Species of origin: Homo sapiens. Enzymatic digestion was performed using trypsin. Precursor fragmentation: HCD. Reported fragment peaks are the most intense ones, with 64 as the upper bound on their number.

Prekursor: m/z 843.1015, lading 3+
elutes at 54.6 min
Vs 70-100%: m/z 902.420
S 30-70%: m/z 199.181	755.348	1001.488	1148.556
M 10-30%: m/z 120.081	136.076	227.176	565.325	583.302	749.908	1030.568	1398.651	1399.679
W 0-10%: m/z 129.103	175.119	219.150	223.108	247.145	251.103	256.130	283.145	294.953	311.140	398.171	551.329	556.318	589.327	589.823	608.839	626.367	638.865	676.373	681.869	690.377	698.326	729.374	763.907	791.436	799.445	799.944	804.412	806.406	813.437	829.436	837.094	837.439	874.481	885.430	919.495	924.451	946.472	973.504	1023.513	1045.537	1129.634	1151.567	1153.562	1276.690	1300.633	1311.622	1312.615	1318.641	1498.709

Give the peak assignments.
{"y1 +R": 175.12, "y4 +FNF": 583.30, "y5 +D": 698.33, "y6 +G": 755.35, "y7 +F": 902.42, "y8 +V": 1001.49, "y9 +F": 1148.56, "y10 +Y": 1311.62, "y11 +S": 1398.65, "b2 +II": 227.18, "b5 +DQR": 626.37, "b8 +FEK": 1030.57, "b9 +V": 1129.63, "b9^2": 565.33, "b10^2 +S": 608.84, "b11^2 +Y": 690.38, "b12^2 +F": 763.91, "b13^2 +V": 813.44, "y13-H2O^2": 804.41, "b9-H2O^2": 556.32, "a2": 199.18, "precursor-H2O^3": 837.09, "internal FV-CO": 219.15, "internal SY-CO": 223.11, "internal FV": 247.15, "internal SY": 251.10, "internal YF-CO": 283.15, "internal YF": 311.14, "internal SYF": 398.17, "immonium F": 120.08, "immonium Y": 136.08, "y10 13C": 1312.62}

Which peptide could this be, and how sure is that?
IIDQRFEKVSYFVFGDFNFR
Confidence in the match: 0.99

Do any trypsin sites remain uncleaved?
2, namely after R5 and K8.

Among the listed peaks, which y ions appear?
y1, y4, y5, y6, y7, y8, y9, y10 and y11.

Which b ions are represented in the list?
b2, b5, b8, b9, b10, b11, b12 and b13.

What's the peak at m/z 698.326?
Assignment for m/z 698.326: y5, i.e. the last 5 residues (DFNFR), charge 1+.